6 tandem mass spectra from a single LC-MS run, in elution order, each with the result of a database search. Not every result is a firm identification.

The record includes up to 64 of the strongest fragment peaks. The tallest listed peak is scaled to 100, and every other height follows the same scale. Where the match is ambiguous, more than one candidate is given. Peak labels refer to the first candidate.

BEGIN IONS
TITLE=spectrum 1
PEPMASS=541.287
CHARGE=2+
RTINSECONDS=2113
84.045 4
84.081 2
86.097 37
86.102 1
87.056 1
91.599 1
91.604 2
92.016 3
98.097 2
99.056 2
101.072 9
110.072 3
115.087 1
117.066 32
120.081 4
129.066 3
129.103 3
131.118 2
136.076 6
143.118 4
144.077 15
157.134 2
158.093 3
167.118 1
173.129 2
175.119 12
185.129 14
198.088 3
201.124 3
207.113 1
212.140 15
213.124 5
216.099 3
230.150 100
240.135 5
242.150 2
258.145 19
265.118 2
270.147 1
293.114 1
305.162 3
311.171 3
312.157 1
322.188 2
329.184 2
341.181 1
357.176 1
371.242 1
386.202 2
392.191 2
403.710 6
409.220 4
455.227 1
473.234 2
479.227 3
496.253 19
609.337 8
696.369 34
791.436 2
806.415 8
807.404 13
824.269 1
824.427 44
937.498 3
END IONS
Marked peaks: a2 at 230.150, y7 at 824.427, imm L/I at 86.097, y6 at 696.369, a1 at 117.066, y4 at 496.253, b2 at 258.145, y7-NH3 at 807.404, y1 at 175.119, imm Q at 101.072, y5 at 609.337, y7-H2O at 806.415, y7-H2O++ at 403.710, b2-H2O at 240.135, y3 at 409.220, imm Q-NH3 at 84.045, imm F at 120.081, y2-NH3 at 305.162, int(SI) at 201.124, int(QS-H2O) at 198.088, y1-NH3 at 158.093, int(QS) at 216.099, y4-NH3 at 479.227, int(LQS-H2O) at 311.171, b3 at 386.202, y2 at 322.188, y3-NH3 at 392.191, int(SI-CO) at 173.129, int(LQS) at 329.184, int(LQ) at 242.150, b4 at 473.234, b4-H2O at 455.227
Call: (+57.02)-SLQSISSFR, 0.70

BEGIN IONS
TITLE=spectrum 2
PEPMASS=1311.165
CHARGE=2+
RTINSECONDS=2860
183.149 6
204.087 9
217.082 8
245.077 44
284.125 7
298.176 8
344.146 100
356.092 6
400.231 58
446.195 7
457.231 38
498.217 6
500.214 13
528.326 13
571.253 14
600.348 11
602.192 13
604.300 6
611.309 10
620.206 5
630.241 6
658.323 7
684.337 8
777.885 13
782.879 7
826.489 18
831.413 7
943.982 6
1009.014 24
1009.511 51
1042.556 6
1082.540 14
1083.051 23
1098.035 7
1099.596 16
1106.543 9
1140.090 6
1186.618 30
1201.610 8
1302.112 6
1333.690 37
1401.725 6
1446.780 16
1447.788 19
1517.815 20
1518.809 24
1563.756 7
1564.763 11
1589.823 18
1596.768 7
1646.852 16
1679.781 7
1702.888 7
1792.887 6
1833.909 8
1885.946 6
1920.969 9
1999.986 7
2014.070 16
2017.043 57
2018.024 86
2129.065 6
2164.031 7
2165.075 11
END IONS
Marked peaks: b3 at 344.146, y4 at 400.231, y19++ iso1 at 1009.511, b2 at 245.077, b4 at 457.231, y13 at 1333.690, y12 at 1186.618, y19++ at 1009.014, y15 iso1 at 1518.809, y15 at 1517.815, y14 iso1 at 1447.788, y8 at 826.489, y16 at 1646.852, y11 at 1099.596, y14 at 1446.780, int(PSWEA) at 571.253, y20++ at 1082.540, int(PSWE) at 500.214, y5 at 528.326, a2 at 217.082, int(PSWEAL) at 684.337, y19-NH3 at 1999.986, y10 at 1042.556, b5 at 604.300
Call: DEVLFPSWEALFSGSEGQLKPGAR via the M+1 peak, 0.99

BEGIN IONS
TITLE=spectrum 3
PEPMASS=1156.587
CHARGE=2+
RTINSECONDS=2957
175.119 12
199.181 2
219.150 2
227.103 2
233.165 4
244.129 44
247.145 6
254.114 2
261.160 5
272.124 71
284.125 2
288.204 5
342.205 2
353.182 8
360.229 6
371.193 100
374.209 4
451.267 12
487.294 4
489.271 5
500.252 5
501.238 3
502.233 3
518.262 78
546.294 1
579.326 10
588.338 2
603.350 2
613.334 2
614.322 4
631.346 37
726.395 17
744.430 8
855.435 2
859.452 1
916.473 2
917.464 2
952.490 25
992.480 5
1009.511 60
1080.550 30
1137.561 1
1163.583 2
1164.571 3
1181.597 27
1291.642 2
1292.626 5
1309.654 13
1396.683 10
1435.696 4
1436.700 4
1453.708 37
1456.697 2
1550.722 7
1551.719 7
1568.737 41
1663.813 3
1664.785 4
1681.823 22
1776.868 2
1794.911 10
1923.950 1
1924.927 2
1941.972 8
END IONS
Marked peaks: b3 at 371.193, b4 at 518.262, b2 at 272.124, y8 at 1009.511, a2 at 244.129, y14 at 1568.737, b5 at 631.346, y13 at 1453.708, y9 at 1080.550, y10 at 1181.597, y7 at 952.490, y15 at 1681.823, y5 at 726.395, y11 at 1309.654, y3 at 451.267, y1 at 175.119, y12 at 1396.683, y4 at 579.326, y16 at 1794.911, b3-H2O at 353.182, y17 at 1941.972, b6 at 744.430, y14-NH3 at 1551.719, y14-H2O at 1550.722, int(VFL) at 360.229, int(VF) at 247.145, y2 at 288.204, int(FLID) at 489.271, int(FL) at 261.160, y11-NH3 at 1292.626, y8-NH3 at 992.480, b4-H2O at 500.252, y13-H2O iso1 at 1436.700, y13-H2O at 1435.696, int(FL-CO) at 233.165, y15-NH3 at 1664.785, y15-H2O at 1663.813, int(PEFQ) at 502.233, y10-NH3 at 1164.571, b5-H2O at 613.334, b8 at 916.473, y10-H2O at 1163.583, int(PE) at 227.103, int(VF-CO) at 219.150, b2-H2O at 254.114, int(LID) at 342.205, y11-H2O at 1291.642, y6 at 855.435, a5 at 603.350, int(GPE) at 284.125, y17-H2O at 1923.950, b7 at 859.452
Call: (+57.02)-DVVFLIDGSQTAGPEFQYIR, 0.60; else D(+57.02)VVFLIDGSQTAGPEFQYIR, 0.05

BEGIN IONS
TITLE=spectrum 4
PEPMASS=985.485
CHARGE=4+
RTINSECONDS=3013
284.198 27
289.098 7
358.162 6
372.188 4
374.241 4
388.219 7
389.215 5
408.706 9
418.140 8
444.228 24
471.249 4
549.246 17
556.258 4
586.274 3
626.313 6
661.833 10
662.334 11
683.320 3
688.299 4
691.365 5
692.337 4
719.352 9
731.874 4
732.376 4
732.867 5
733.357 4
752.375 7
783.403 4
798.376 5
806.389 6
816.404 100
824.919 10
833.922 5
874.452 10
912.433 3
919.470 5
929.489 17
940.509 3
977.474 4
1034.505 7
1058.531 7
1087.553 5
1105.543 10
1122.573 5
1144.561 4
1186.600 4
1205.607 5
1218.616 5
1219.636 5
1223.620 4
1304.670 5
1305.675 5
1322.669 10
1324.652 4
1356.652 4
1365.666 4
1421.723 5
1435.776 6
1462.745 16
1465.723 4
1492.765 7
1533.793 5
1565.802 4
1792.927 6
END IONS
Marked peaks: y8 at 816.404, b2 at 284.198, b3 at 444.228, y5 at 549.246, y9 at 929.489, y6 at 662.334, b15-H2O++ at 824.919, b16-H2O++ at 874.452, y8++ at 408.706, y7 at 719.352, int(EC(+57.02)Q) at 418.140, int(C(+57.02)Q) at 289.098, y10 at 1058.531, int(LED) at 358.162, b15++ at 833.922, y4 at 389.215, y11 at 1186.600, y4-NH3 at 372.188, b14 at 1565.802, int(PGLC(+57.02)Q) at 556.258, b10 at 1144.561, int(ILED) at 471.249, b14++ at 783.403
Call: (+57.02)-ILC(+57.02)PGGEGFRPNPITVILEDIDEC(+57.02)QELPGLC(+57.02)QGGK, 0.40

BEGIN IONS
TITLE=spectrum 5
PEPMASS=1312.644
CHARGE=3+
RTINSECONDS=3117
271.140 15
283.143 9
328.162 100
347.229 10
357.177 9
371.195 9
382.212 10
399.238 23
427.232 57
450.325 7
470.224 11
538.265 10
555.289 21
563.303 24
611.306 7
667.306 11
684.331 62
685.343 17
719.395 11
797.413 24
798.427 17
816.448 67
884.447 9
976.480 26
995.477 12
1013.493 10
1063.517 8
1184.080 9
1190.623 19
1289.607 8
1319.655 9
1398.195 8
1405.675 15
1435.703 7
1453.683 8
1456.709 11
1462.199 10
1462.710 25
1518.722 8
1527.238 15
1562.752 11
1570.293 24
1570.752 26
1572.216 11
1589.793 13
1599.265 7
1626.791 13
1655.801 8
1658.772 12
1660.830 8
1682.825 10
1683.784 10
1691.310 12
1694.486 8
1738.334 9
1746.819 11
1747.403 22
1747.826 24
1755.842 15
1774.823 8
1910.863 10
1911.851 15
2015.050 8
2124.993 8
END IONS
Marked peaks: b3 at 328.162, y8 at 816.448, b6 at 684.331, b4 at 427.232, y9 at 976.480, y26++ iso1 at 1462.710, y5 at 563.303, b7 at 797.413, a4 at 399.238, b5 at 555.289, y11 at 1190.623, y8-H2O at 798.427, y17 iso1 at 1911.851, int(GNV) at 271.140, y25++ at 1405.675, y29++ at 1626.791, y30++ at 1691.310, y15 at 1658.772, b9-H2O at 995.477, b6-NH3 at 667.306, y13 at 1456.709, y31-NH3++ at 1746.819, y7 at 719.395, int(PGVTD) at 470.224, y3 at 347.229, b9 at 1013.493, y17 at 1910.863, b5-NH3 at 538.265, y26++ at 1462.199, y21++ at 1184.080, int(QEL) at 371.195, b8 at 884.447, int(VQE) at 357.177, y12 at 1319.655, y19 at 2124.993, b13-NH3 at 1453.683
Call: (+57.02)-VGNVQELSELSEQVLETLHDAMHETLC(+57.02)PGVTDISK, 0.70

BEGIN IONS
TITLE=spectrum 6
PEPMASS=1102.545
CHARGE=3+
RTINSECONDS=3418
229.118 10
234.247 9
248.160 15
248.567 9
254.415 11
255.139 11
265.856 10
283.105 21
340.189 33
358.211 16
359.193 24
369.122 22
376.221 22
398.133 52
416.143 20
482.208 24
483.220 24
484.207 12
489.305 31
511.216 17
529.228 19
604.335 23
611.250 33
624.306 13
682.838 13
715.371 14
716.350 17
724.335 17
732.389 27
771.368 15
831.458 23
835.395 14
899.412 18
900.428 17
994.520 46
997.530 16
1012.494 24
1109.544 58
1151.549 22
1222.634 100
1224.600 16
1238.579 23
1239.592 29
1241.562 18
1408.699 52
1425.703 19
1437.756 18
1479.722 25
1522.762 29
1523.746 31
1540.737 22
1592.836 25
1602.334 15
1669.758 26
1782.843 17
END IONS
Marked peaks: y10 at 1222.634, y9 at 1109.544, b4-H2O at 398.133, y8 at 994.520, y4 at 489.305, y13 at 1522.762, y6 at 732.389, b15 at 1669.758, y3-NH3 at 359.193, y7 at 831.458, y5 at 604.335, y3 at 376.221, b14 at 1540.737, b3-H2O at 283.105, b4 at 416.143, b13 at 1425.703, b5 at 529.228, b11 at 1241.562, b16 at 1782.843, b5-H2O at 511.216, y3-H2O at 358.211, y2 at 248.160, y6-NH3 at 715.371, b15++ at 835.395, b6-H2O at 624.306, int(DI) at 229.118
Call: EGNDILEEANRLADEINSVIDYVQDIQTK via the M+1 peak, 0.55; else EGNDILEEANRLADEIN(+0.98)SVIDYVQDIQTK, 0.45

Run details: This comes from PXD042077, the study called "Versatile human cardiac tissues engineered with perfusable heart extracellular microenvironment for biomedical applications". Species sampled: Sus scrofa domesticus. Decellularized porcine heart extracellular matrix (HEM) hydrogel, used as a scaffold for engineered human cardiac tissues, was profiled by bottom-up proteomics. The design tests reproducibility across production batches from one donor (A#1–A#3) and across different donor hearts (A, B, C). Conditions of this sample: material: decellularized heart extracellular matrix hydrogel. Cleavage enzyme: trypsin. For these measurements the instrument was Q Exactive HF and fragmentation was done by HCD.